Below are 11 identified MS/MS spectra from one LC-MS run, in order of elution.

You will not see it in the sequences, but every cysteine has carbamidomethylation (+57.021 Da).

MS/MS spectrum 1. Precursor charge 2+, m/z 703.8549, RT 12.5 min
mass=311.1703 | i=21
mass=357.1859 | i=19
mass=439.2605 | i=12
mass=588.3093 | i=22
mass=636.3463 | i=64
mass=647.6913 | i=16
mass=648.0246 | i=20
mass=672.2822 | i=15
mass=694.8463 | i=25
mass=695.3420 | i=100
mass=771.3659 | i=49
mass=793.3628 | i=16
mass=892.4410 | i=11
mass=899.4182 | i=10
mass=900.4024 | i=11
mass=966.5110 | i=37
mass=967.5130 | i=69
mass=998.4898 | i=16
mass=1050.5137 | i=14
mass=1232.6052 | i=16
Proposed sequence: RAEVAEDQVAYR
Probability: 0.90
Close rivals: none found
Mods: none; Precursor mass error: +0.2 ppm; Explained intensity: 56%; Bond coverage: 5 of 11; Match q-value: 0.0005; From protein: Non-ribosomal peptide synthase/polyketide synthase (MXAN_4299, Q1D4E9); Residues: 2544-2555
Labelled peaks: [(357.1859, "b3"), (636.3463, "y5"), (694.8463, "parent-H2O++"), (695.3420, "parent-NH3++"), (771.3659, "b7"), (899.4182, "b8"), (998.4898, "b9"), (1050.5137, "y9"), (1232.6052, "b11")]

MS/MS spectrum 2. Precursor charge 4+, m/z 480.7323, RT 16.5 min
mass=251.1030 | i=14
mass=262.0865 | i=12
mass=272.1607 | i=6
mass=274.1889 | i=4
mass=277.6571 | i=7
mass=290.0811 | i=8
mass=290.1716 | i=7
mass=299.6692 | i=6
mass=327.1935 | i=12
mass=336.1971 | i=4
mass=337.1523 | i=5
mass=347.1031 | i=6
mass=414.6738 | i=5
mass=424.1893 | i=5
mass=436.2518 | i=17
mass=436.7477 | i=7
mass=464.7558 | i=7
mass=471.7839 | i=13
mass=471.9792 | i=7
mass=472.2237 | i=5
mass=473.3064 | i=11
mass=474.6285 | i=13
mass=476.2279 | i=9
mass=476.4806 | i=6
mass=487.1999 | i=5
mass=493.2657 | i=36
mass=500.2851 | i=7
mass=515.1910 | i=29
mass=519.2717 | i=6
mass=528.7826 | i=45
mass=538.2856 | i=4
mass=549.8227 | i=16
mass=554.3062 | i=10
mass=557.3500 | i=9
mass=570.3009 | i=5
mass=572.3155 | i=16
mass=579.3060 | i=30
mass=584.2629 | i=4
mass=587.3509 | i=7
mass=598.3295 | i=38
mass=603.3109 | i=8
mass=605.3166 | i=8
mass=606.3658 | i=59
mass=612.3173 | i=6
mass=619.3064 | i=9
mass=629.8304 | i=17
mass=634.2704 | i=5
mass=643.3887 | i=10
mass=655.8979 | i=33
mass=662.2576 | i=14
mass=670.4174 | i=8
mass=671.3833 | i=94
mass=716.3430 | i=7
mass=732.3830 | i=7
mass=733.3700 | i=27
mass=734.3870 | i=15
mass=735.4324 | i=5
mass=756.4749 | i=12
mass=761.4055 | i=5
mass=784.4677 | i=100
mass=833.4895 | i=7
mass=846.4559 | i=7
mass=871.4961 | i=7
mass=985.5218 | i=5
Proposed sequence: CEGPAFTTAGGHFNPTKK
Probability: 0.99
Close rivals: none found
Mods: only the fixed ones; Precursor mass error: +0.3 ppm; Explained intensity: 27%; Bond coverage: 10 of 17; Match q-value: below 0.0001; From protein: Superoxide dismutase [Cu-Zn] (sodC, Q1D024); Residues: 97-114
Labelled peaks: [(262.0865, "a2"), (290.0811, "b2"), (347.1031, "b3"), (464.7558, "y8++"), (473.3064, "y4"), (476.2279, "parent-H2O++++"), (476.4806, "parent-NH3++++"), (487.1999, "a5"), (493.2657, "y9++"), (515.1910, "b5"), (528.7826, "y10++"), (570.3009, "y11-H2O++"), (579.3060, "y11++"), (587.3509, "y5"), (629.8304, "y12++"), (662.2576, "b6"), (985.5218, "y9")]

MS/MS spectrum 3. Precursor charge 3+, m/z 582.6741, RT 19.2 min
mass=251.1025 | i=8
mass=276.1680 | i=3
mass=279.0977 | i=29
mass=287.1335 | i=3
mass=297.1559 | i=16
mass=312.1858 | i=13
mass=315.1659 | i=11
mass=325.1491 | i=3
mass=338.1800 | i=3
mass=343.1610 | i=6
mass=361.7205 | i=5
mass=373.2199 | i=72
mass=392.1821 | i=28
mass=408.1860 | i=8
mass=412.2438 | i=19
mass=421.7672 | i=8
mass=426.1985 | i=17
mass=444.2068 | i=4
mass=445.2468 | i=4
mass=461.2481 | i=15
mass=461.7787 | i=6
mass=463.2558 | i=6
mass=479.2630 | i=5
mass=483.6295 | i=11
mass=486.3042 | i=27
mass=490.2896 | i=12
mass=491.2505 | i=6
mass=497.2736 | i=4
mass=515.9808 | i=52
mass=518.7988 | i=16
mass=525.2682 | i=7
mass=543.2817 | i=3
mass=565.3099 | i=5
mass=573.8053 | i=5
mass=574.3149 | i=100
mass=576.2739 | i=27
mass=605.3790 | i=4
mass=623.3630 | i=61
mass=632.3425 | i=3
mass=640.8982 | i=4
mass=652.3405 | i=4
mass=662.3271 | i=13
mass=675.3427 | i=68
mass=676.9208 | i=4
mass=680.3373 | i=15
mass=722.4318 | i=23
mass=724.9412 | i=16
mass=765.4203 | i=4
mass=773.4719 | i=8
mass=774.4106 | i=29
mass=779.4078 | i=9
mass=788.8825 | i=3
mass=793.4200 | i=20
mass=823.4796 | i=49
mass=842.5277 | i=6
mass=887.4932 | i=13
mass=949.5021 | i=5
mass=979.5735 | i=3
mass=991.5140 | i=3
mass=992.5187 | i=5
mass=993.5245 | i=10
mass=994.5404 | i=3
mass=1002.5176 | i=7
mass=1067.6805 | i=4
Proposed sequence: EAPPAAAAPKPFKVPVR
Probability: 0.90
Close rivals: none found
Mods: none; Precursor mass error: +0.9 ppm; Explained intensity: 12%; Bond coverage: 6 of 16; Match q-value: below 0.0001; From protein: Peptidase, M16 (Pitrilysin) family (MXAN_1624, Q1DBU7); Residues: 37-53
Labelled peaks: [(421.7672, "y7++"), (483.6295, "y14+++"), (515.9808, "y15+++"), (605.3790, "y11++"), (640.8982, "y12++"), (724.9412, "y14++"), (773.4719, "y15++"), (842.5277, "y7"), (1067.6805, "y9")]

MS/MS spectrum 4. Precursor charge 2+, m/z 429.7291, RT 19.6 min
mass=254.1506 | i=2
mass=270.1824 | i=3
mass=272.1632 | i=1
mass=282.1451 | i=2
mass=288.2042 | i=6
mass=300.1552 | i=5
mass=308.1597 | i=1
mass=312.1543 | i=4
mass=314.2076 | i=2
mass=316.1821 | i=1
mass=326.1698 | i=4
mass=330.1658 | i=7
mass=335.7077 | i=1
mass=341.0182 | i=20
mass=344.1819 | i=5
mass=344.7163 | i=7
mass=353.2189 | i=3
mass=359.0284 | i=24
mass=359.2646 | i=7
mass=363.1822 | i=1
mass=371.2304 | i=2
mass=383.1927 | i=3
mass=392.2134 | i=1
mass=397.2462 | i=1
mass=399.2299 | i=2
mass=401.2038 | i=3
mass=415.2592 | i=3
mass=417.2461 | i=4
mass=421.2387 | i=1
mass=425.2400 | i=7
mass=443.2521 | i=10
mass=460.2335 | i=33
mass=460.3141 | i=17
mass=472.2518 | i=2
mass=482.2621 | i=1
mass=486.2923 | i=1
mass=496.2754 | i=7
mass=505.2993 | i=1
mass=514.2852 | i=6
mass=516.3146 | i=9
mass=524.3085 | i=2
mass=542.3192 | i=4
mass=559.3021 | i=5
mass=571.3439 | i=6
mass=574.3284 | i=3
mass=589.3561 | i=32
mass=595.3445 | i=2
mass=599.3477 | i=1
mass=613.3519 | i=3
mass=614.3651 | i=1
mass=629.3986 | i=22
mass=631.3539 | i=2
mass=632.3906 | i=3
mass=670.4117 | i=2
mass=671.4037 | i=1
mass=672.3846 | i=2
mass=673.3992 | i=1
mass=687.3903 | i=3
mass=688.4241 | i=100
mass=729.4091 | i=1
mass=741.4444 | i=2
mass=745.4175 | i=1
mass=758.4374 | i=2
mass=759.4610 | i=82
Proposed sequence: EGLVPMGR
Probability: 0.90
Close rivals: none found
Mods: none; Precursor mass error: +0.8 ppm; Explained intensity: 12%; Bond coverage: 5 of 7; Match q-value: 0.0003; From protein: Uncharacterized protein (MXAN_6649, Q1CXV7); Residues: 84-91
Labelled peaks: [(272.1632, "a3"), (282.1451, "b3-H2O"), (300.1552, "b3"), (363.1822, "y3"), (371.2304, "a4"), (399.2299, "b4"), (460.2335, "y4"), (496.2754, "b5"), (559.3021, "y5"), (672.3846, "y6"), (729.4091, "y7")]
Likely interfering peptide: VAVETLVK, charge 2, m/z 429.77; its peaks: b3 270.1824, y3 359.2646, y4 460.3141, y5 589.3561, b6 613.3519, y6 688.4241, y7 759.4610

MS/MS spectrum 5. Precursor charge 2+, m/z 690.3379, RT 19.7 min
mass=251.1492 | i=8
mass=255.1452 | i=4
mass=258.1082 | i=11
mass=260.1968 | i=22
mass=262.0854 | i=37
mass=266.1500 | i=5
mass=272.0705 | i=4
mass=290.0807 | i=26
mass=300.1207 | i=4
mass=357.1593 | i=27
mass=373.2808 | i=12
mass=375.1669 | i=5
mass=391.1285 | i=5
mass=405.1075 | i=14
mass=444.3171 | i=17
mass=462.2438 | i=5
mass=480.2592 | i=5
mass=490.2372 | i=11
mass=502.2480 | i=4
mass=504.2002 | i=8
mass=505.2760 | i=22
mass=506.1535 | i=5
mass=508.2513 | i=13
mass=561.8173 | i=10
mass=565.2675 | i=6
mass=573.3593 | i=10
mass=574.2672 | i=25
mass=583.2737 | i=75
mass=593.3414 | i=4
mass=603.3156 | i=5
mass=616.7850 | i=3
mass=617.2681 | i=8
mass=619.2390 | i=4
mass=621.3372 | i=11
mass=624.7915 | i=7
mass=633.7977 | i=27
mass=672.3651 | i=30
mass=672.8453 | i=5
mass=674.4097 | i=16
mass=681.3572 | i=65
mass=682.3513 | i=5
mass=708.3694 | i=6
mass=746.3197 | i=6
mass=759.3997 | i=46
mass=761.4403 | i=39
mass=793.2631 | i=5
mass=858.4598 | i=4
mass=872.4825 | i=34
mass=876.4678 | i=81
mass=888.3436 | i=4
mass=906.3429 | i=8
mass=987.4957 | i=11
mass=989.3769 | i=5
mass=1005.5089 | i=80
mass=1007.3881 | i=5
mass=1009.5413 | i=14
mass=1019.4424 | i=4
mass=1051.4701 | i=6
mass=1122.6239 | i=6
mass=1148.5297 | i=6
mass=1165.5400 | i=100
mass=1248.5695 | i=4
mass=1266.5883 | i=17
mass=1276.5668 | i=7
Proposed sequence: LTCEDSTEALIK
Probability: 0.99
Close rivals: none found
Mods: only the fixed ones; Precursor mass error: -2.7 ppm; Explained intensity: 62%; Bond coverage: 10 of 11; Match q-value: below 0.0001; From protein: Uncharacterized protein (MXAN_3776, Q1D5W5); Residues: 58-69
Labelled peaks: [(260.1968, "y2"), (262.0854, "internal-TC"), (272.0705, "internal-CE-H2O"), (290.0807, "internal-CE"), (357.1593, "b3-H2O"), (373.2808, "y3"), (375.1669, "b3"), (391.1285, "internal-TCE"), (405.1075, "internal-CED"), (444.3171, "y4"), (506.1535, "internal-TCED"), (573.3593, "y5"), (574.2672, "y10-H2O++"), (583.2737, "y10++"), (619.2390, "b5"), (624.7915, "y11-H2O++"), (633.7977, "y11++"), (674.4097, "y6"), (761.4403, "y7"), (858.4598, "y8-H2O"), (876.4678, "y8"), (987.4957, "y9-H2O"), (1005.5089, "y9"), (1165.5400, "y10"), (1248.5695, "y11-H2O"), (1266.5883, "y11")]

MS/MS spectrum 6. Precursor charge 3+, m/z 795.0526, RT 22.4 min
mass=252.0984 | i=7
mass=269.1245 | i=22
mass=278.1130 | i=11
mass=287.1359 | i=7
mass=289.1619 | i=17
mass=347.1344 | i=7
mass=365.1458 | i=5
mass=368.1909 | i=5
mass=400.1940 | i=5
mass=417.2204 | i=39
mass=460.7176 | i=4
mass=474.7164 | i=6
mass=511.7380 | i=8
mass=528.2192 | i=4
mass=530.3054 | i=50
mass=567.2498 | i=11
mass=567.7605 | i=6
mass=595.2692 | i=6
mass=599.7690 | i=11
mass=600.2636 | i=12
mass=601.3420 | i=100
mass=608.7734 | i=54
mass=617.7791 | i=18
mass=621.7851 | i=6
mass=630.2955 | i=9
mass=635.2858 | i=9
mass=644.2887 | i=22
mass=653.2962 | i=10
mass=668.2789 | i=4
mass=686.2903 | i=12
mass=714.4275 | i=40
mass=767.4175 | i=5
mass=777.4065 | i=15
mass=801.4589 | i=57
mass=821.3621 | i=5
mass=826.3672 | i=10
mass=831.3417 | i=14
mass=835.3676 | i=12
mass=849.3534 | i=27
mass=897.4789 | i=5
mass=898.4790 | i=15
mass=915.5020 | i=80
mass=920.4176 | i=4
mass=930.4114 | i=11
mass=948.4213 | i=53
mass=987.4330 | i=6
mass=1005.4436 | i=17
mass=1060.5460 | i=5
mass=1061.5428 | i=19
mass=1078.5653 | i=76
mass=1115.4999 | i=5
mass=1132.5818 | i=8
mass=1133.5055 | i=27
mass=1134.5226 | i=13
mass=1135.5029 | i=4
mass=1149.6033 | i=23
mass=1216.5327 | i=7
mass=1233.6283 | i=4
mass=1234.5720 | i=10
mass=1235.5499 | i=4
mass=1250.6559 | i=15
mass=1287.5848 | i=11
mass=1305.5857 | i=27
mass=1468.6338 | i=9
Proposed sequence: EFNHGTYVGQTAYNSLAIQNR
Probability: 0.99
Close rivals: none found
Mods: none; Precursor mass error: +0.3 ppm; Explained intensity: 86%; Bond coverage: 15 of 20; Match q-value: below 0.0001; From protein: Lipoprotein (MXAN_1338, Q1DCM8); Residues: 44-64
Labelled peaks: [(269.1245, "internal-GQT-H2O"), (278.1130, "internal-YN"), (287.1359, "internal-GQT"), (289.1619, "y2"), (347.1344, "internal-YNS-H2O"), (365.1458, "internal-YNS"), (400.1940, "y3-NH3"), (417.2204, "y3"), (474.7164, "b8++"), (528.2192, "b4"), (530.3054, "y4"), (567.2498, "b10++"), (601.3420, "y5"), (608.7734, "b11-H2O++"), (617.7791, "b11++"), (644.2887, "b12-H2O++"), (653.2962, "b12++"), (668.2789, "b6-H2O"), (686.2903, "b6"), (714.4275, "y6"), (801.4589, "y7"), (821.3621, "a7"), (826.3672, "b15-H2O++"), (831.3417, "b7-H2O"), (835.3676, "b15++"), (849.3534, "b7"), (898.4790, "y8-NH3"), (915.5020, "y8"), (930.4114, "b8-H2O"), (948.4213, "b8"), (987.4330, "b9-H2O"), (1005.4436, "b9"), (1060.5460, "y9-H2O"), (1061.5428, "y9-NH3"), (1078.5653, "y9"), (1115.4999, "b10-H2O"), (1132.5818, "y10-NH3"), (1133.5055, "b10"), (1149.6033, "y10"), (1216.5327, "b11-H2O"), (1233.6283, "y11-NH3"), (1250.6559, "y11"), (1287.5848, "b12-H2O"), (1305.5857, "b12")]

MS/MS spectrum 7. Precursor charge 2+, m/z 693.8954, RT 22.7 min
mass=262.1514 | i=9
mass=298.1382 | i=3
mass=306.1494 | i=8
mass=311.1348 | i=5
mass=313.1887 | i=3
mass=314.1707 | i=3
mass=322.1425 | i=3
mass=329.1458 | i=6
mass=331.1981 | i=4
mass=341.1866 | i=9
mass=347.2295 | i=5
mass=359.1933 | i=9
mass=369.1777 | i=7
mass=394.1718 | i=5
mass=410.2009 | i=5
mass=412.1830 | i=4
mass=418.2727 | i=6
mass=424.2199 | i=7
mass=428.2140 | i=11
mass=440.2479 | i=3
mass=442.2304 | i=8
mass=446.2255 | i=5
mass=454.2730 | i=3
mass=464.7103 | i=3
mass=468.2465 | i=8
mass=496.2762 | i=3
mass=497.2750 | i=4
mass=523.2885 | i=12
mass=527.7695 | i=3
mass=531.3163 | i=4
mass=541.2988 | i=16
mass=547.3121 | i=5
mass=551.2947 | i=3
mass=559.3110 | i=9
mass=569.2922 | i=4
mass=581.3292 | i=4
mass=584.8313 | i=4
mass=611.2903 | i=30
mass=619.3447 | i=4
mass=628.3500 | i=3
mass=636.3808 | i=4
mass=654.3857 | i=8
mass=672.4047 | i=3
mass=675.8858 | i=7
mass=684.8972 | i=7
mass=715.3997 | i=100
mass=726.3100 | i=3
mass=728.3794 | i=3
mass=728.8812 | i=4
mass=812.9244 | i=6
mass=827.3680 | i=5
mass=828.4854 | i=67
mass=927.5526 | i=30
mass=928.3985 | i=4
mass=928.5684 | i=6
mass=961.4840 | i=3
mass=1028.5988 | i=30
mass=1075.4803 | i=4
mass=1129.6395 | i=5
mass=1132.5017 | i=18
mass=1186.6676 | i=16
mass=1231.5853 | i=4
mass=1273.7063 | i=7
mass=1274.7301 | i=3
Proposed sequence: LSGTTVLPAEAVTK
Probability: 0.99
Close rivals: none found
Mods: none; Precursor mass error: -0.3 ppm; Explained intensity: 63%; Bond coverage: 10 of 13; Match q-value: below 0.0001; From protein: Carboxyl-terminal protease family protein (MXAN_5808, Q1D078); Residues: 902-915
Labelled peaks: [(298.1382, "internal-PAE"), (331.1981, "a4"), (341.1866, "b4-H2O"), (347.2295, "y3"), (359.1933, "b4"), (369.1777, "internal-PAEA"), (418.2727, "y4"), (442.2304, "b5-H2O"), (468.2465, "internal-PAEAV"), (531.3163, "a6"), (541.2988, "b6-H2O"), (547.3121, "y5"), (559.3110, "b6"), (569.2922, "internal-PAEAVT"), (584.8313, "y12-H2O++"), (628.3500, "y13-H2O++"), (654.3857, "b7-H2O"), (684.8972, "parent-H2O++"), (715.3997, "y7"), (828.4854, "y8"), (927.5526, "y9"), (1028.5988, "y10"), (1129.6395, "y11"), (1186.6676, "y12"), (1273.7063, "y13")]

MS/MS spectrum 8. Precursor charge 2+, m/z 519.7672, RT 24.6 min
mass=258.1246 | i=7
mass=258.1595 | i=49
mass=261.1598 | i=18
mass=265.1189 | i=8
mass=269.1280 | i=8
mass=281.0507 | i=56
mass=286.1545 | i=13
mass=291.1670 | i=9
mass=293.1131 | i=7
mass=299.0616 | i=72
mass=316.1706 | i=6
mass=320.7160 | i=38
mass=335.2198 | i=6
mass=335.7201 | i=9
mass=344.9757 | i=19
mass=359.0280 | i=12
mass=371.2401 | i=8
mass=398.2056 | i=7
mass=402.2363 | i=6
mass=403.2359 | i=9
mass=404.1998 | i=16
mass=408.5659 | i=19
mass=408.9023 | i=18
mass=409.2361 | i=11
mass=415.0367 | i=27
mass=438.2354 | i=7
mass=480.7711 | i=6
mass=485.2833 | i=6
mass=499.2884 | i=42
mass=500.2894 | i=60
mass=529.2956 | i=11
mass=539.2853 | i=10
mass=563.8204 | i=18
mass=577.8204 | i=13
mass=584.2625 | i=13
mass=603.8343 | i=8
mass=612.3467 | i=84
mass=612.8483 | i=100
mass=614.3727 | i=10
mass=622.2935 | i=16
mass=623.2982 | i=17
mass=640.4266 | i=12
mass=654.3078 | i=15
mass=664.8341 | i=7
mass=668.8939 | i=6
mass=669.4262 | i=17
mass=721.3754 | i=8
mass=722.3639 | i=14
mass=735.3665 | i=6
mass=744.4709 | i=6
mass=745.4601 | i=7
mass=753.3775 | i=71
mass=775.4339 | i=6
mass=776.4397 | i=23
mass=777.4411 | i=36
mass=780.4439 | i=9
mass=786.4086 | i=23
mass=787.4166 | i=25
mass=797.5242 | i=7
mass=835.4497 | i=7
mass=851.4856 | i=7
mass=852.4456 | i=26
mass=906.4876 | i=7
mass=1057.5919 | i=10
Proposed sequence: WVVDTFGSK
Probability: 0.99
Close rivals: none found
Mods: none; Precursor mass error: +1.6 ppm; Explained intensity: 17%; Bond coverage: 6 of 8; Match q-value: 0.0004; From protein: diacylglycerol O-acyltransferase (MXAN_1127, Q1DD86); Residues: 368-376
Labelled peaks: [(258.1595, "a2"), (286.1545, "b2"), (291.1670, "y3"), (438.2354, "y4"), (539.2853, "y5"), (654.3078, "y6"), (735.3665, "y7-H2O"), (753.3775, "y7"), (852.4456, "y8")]

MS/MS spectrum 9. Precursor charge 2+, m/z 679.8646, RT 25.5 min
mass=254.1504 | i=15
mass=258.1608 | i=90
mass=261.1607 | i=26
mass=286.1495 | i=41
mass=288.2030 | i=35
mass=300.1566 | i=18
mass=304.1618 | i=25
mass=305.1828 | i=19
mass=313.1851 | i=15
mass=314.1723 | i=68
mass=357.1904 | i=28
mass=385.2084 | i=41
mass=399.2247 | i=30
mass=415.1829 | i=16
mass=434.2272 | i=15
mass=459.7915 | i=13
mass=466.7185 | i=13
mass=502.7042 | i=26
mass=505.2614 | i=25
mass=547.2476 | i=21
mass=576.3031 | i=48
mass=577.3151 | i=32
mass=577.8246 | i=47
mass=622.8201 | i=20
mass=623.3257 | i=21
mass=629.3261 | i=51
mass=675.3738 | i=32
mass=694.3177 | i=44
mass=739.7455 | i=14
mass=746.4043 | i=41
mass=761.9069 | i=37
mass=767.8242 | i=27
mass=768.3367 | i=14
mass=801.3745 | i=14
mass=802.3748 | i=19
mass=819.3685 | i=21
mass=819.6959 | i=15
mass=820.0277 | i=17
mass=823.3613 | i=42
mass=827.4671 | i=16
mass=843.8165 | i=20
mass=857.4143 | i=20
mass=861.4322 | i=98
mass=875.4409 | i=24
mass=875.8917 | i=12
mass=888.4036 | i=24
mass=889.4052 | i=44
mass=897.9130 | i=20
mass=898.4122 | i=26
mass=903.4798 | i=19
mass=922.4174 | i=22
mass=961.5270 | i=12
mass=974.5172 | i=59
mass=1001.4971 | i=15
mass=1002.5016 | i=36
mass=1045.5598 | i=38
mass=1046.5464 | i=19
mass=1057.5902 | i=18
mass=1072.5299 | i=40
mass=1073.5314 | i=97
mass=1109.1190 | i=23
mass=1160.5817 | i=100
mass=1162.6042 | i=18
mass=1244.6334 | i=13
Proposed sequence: VVDALDAVAAETGK
Probability: 0.99
Close rivals: none found
Mods: none; Precursor mass error: +4.2 ppm; Explained intensity: 34%; Bond coverage: 10 of 13; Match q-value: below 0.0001; From protein: Oxidoreductase, aldo/keto reductase family (MXAN_7043, Q1CWR7); Residues: 258-271
Labelled peaks: [(300.1566, "internal-DAL"), (305.1828, "y3"), (313.1851, "internal-AVAA"), (314.1723, "b3"), (385.2084, "b4"), (399.2247, "internal-VDAL"), (415.1829, "internal-DALD"), (434.2272, "y4"), (505.2614, "y5"), (576.3031, "y6"), (675.3738, "y7"), (746.4043, "y8"), (861.4322, "y9"), (974.5172, "y10"), (1045.5598, "y11"), (1160.5817, "y12")]
Likely interfering peptide: WVALSGDPEDIR, charge 2, m/z 679.34; its peaks: y2 288.2030, b3 357.1904, y5 629.3261, y7 801.3745, y8 888.4036, y9 1001.4971, y10 1072.5299

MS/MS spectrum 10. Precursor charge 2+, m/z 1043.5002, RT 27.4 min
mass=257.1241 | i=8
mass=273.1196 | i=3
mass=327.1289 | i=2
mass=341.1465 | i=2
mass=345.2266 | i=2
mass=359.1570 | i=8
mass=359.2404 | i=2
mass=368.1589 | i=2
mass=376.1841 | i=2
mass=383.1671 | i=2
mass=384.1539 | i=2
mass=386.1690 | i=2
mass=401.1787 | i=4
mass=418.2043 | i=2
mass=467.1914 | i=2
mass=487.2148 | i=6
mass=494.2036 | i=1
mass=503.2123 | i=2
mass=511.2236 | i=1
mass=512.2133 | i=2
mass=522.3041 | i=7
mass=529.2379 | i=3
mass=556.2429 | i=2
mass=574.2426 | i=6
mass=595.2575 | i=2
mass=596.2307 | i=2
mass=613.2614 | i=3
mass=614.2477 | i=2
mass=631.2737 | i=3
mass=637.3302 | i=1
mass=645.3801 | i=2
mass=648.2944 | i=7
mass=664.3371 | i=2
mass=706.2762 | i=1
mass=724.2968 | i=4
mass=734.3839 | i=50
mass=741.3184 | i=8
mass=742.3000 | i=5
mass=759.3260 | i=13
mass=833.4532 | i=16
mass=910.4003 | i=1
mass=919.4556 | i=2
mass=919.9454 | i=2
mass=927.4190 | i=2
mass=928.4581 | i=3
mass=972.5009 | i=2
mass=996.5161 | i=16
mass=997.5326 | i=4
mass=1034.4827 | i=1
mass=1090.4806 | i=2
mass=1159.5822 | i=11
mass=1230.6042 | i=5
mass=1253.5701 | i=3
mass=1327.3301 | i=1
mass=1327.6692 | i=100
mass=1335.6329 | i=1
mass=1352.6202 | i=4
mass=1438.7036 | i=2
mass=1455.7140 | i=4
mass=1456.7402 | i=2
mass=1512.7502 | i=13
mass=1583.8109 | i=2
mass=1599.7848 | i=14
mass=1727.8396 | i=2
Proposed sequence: TEQQSGQPAYYVPDYLAR
Probability: 0.99
Close rivals: none found
Mods: none; Precursor mass error: +2.6 ppm; Explained intensity: 82%; Bond coverage: 13 of 17; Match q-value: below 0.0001; From protein: CoA binding domain protein (MXAN_1966, Q1DAX2); Residues: 31-48
Labelled peaks: [(257.1241, "internal-QQ"), (273.1196, "internal-QSG"), (341.1465, "b3-H2O"), (359.1570, "b3"), (359.2404, "y3"), (368.1589, "internal-EQQ-H2O"), (386.1690, "internal-EQQ"), (401.1787, "internal-QQSG"), (487.2148, "b4"), (522.3041, "y4"), (574.2426, "b5"), (613.2614, "b6-H2O"), (614.2477, "b6-NH3"), (631.2737, "b6"), (637.3302, "y5"), (664.3371, "y11++"), (734.3839, "y6"), (741.3184, "b7-H2O"), (742.3000, "b7-NH3"), (759.3260, "b7"), (833.4532, "y7"), (919.4556, "y16-H2O++"), (919.9454, "y16-NH3++"), (927.4190, "b9"), (928.4581, "y16++"), (996.5161, "y8"), (1090.4806, "b10"), (1159.5822, "y9"), (1327.6692, "y11"), (1352.6202, "b12"), (1438.7036, "y12-NH3"), (1512.7502, "y13"), (1599.7848, "y14"), (1727.8396, "y15")]

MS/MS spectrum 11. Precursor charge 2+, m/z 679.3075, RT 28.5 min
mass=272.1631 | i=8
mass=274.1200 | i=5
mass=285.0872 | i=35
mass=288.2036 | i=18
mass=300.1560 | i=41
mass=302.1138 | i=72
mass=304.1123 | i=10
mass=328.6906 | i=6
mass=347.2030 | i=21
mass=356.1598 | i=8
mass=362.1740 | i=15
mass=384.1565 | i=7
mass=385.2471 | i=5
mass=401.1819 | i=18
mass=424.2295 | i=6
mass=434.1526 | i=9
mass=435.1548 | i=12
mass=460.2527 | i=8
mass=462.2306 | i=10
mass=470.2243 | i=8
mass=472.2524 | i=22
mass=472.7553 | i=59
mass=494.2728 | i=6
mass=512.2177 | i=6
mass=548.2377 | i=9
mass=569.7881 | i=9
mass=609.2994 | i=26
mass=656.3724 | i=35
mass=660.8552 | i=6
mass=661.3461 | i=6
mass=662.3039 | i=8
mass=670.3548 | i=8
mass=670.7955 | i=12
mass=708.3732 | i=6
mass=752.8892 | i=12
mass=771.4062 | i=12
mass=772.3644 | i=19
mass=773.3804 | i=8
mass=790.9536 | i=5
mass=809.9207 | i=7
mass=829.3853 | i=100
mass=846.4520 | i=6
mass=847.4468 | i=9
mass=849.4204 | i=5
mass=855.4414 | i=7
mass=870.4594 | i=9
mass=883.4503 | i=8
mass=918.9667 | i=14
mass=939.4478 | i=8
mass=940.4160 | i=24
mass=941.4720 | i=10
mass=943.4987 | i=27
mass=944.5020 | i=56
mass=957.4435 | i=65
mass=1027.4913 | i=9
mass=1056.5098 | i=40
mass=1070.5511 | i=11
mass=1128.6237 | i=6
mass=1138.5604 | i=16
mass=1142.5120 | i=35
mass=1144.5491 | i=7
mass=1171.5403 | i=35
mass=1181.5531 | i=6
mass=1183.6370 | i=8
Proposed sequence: WDVQGYFDATR
Probability: 0.90
Close rivals: none found
Mods: none; Precursor mass error: -6.9 ppm; Explained intensity: 41%; Bond coverage: 8 of 10; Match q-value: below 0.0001; From protein: Polyketide synthase type I (MXAN_4526, Q1D3S9); Residues: 76-86
Labelled peaks: [(274.1200, "a2"), (302.1138, "b2"), (347.2030, "y3"), (401.1819, "b3"), (462.2306, "y4"), (470.2243, "y8-H2O++"), (512.2177, "b4-NH3"), (609.2994, "y5"), (670.7955, "parent-NH3++"), (772.3644, "y6"), (829.3853, "y7"), (940.4160, "y8-NH3"), (957.4435, "y8"), (1056.5098, "y9"), (1171.5403, "y10")]
Likely interfering peptide: TIDGDFDVTAFR, charge 2, m/z 678.83; its peaks: y4 494.2728, y6 708.3732, y7 855.4414, y9 1027.4913, y10 1142.5120

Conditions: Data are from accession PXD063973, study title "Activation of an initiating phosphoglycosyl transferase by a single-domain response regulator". The sample under study is from Myxococcus xanthus DK 1622. Recorded for this sample: strain: DK1622 background; material: cells. Protein digestion was performed with trypsin. The measurements used Orbitrap Exploris 480 as the mass spectrometer and HCD for fragmentation.